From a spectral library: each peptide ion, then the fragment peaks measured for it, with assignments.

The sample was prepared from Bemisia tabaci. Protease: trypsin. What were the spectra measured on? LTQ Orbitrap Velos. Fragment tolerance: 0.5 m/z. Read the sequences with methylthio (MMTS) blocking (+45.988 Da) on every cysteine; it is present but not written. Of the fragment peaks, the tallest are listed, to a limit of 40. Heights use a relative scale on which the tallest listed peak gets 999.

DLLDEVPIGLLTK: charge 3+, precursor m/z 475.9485
201.1	72	a2
229.2	69	b2
254.3	54	?
289.3	376	?
290.4	63	?
322.6	69	?
335.6	121	?
353.5	61	?
371.6	999	y7^2
401.2	85	?
415.5	133	?
427.3	55	?
428.3	85	?
431.4	54	?
432.5	54	?
433.5	86	?
439.4	62	?
440.4	180	?
441.4	94	?
447.5	116	?
448.4	203	b8^2
450.6	64	?
451.6	56	?
457.4	413	b4
458.4	818	?
459.4	220	?
463.2	74	?
466.6	192	?
467.5	114	?
529.8	96	?
531.4	146	y5
538.0	54	?
542.8	84	y10^2
567.6	58	?
586.3	211	b5
599.5	426	y11^2
600.5	54	?
644.4	65	y6
685.3	332	b6
741.5	261	y7
Match confidence: probable, 90%

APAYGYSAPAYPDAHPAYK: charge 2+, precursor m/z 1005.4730
404.4	109	?
405.5	62	?
478.3	122	y4
595.3	53	a6
600.3	57	?
601.2	48	?
612.3	50	?
613.4	61	?
630.3	325	?
631.3	331	?
686.3	98	y6
710.4	50	?
752.3	49	?
753.3	46	?
763.3	147	b8-H2O
781.3	169	b8
782.3	51	b8 M+1
876.3	121	?
886.0	73	y16^2
898.3	296	y8
899.4	113	y8 M+1
932.3	68	?
969.4	98	?
986.3	98	?
987.4	322	?
996.1	132	p-H2O^2
1061.4	92	y9
1094.4	73	b11-H2O
1112.3	118	b11
1229.4	999	y11
1230.4	418	y11 M+1
1300.4	125	y12
1301.4	67	y12 M+1
1324.3	82	b13
1387.4	189	y13
1388.6	102	y13 M+1
1532.4	146	b15
1533.4	133	b15 M+1
1607.6	65	y15
1608.5	58	y15 M+1
Match confidence: secure, 99%